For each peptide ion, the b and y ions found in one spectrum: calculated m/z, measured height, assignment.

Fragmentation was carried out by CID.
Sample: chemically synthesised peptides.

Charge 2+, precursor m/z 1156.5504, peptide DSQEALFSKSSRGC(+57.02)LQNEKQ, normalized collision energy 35
404.214	15 y(3)
518.257	50 y(4)
531.205	26 b(5)
644.289	37 b(6)
646.315	19 y(5)
759.400	15 y(6)
777.354	5 b(14) 2+
791.357	55 b(7)
834.910	31 y(14) 2+
878.389	21 b(8)
891.452	75 y(15) 2+
897.926	15 b(16) 2+
919.430	23 y(7)
926.970	127 y(16) 2+
954.947	68 b(17) 2+
976.452	86 y(8)
991.492	54 y(17) 2+
1006.484	18 b(9)
1019.468	210 b(18) 2+
1055.521	40 y(18) 2+
1083.516	956 b(19) 2+
1093.516	54 b(10)
1099.037	999 y(19) 2+
1132.553	114 y(9)
1180.548	10 b(11)
1219.585	101 y(10)
1306.617	256 y(11)
1336.649	85 b(12)
1393.671	25 b(13)
1434.712	127 y(12)
1521.744	272 y(13)
1553.701	41 b(14)
1666.785	143 b(15)
1668.812	197 y(14)
1781.896	30 y(15)
1794.844	89 b(16)
1981.976	7 y(17)

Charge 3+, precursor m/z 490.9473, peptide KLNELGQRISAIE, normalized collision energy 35
148.060	419 y(1)
178.618	1 b(3) 2+
242.186	5 b(2)
243.140	17 b(4) 2+
261.145	132 y(2)
299.682	16 b(5) 2+
328.192	5 b(6) 2+
332.182	54 y(3)
356.229	5 b(3)
392.222	23 b(7) 2+
408.732	5 y(7) 2+
419.214	38 y(4)
437.243	20 y(8) 2+
470.272	119 b(8) 2+
485.272	1 b(4)
526.814	85 b(9) 2+
532.298	38 y(5)
558.306	4 y(10) 2+
570.330	239 b(10) 2+
598.356	36 b(5)
605.849	999 b(11) 2+
615.328	20 y(11) 2+
655.377	12 b(6)
671.870	48 y(12) 2+
688.399	11 y(6)
783.436	5 b(7)
816.457	4 y(7)
873.479	15 y(8)
939.537	1 b(8)
1210.690	1 b(11)

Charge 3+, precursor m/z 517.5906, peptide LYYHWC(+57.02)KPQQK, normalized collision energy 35
147.113	5 y(1)
202.119	1 y(3) 2+
275.171	23 y(2)
277.155	60 b(2)
289.142	6 b(4) 2+
314.692	11 y(5) 2+
382.182	15 b(5) 2+
394.708	15 y(6) 2+
403.230	18 y(3)
440.218	11 b(3)
462.197	11 b(6) 2+
487.747	124 y(7) 2+
500.283	193 y(4)
526.245	3 b(7) 2+
556.277	134 y(8) 2+
574.771	5 b(8) 2+
577.277	31 b(4)
628.378	50 y(5)
637.809	999 y(9) 2+
638.800	96 b(9) 2+
702.830	28 b(10) 2+
719.340	372 y(10) 2+
763.356	40 b(5)
788.408	20 y(6)
923.387	22 b(6)
974.488	29 y(7)
1051.482	4 b(7)
1111.547	1 y(8)
1274.610	1 y(9)

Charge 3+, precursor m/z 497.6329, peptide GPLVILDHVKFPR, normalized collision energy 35
155.081	57 b(2)
175.119	39 y(1)
210.124	3 y(3) 2+
268.166	161 b(3)
272.172	26 y(2)
274.171	12 y(4) 2+
323.705	20 y(5) 2+
367.234	252 b(4)
392.235	231 y(6) 2+
419.240	57 y(3)
423.248	175 b(8) 2+
449.748	293 y(7) 2+
472.782	358 b(9) 2+
480.318	260 b(5)
506.290	261 y(8) 2+
536.829	16 b(10) 2+
547.335	75 y(4)
562.832	999 y(9) 2+
593.402	122 b(6)
610.364	11 b(11) 2+
612.367	555 y(10) 2+
646.404	53 y(5)
658.890	20 b(12) 2+
668.909	253 y(11) 2+
708.429	33 b(7)
717.435	81 y(12) 2+
783.462	337 y(6)
845.488	6 b(8)
898.489	9 y(7)
944.556	3 b(9)
1011.573	1 y(8)
1072.651	1 b(10)

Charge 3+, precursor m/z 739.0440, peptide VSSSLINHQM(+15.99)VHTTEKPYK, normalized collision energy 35
268.166	24 y(4) 2+
332.687	39 y(5) 2+
361.172	31 b(4)
383.211	36 y(6) 2+
407.229	170 y(3)
419.725	18 b(8) 2+
474.256	145 b(5)
502.264	119 y(8) 2+
535.324	248 y(4)
587.340	139 b(6)
625.316	250 y(10) 2+
664.366	486 y(5)
675.335	999 b(12) 2+
689.345	31 y(11) 2+
701.383	201 b(7)
725.859	124 b(13) 2+
765.414	119 y(6)
776.383	81 b(14) 2+
814.896	350 y(13) 2+
838.442	39 b(8)
840.904	199 b(15) 2+
866.462	149 y(7)
904.952	103 b(16) 2+
953.478	158 b(17) 2+
966.500	13 b(9)
971.496	146 y(16) 2+
1003.521	100 y(8)
1015.012	372 y(17) 2+
1035.010	101 b(18) 2+
1058.528	101 y(18) 2+
1102.589	72 y(9)
1113.536	9 b(10)
1212.604	61 b(11)
1349.663	8 b(12)
1377.683	16 y(11)
1680.801	8 b(15)

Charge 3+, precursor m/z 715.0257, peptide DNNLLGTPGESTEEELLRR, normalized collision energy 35
230.077	39 b(2)
279.198	1 y(4) 2+
331.220	1 y(2)
344.120	61 b(3)
408.240	2 y(6) 2+
457.204	163 b(4)
523.285	1 y(8) 2+
557.388	3 y(4)
570.288	133 b(5)
627.310	15 b(6)
659.833	5 y(11) 2+
686.431	7 y(5)
708.360	137 y(12) 2+
728.357	7 b(7)
758.884	100 y(13) 2+
787.394	999 y(14) 2+
815.473	1 y(6)
825.410	3 b(8)
843.936	919 y(15) 2+
882.432	1 b(9)
900.479	119 y(16) 2+
944.516	1 y(7)
957.500	71 y(17) 2+
984.979	1 b(18) 2+
1098.506	1 b(11)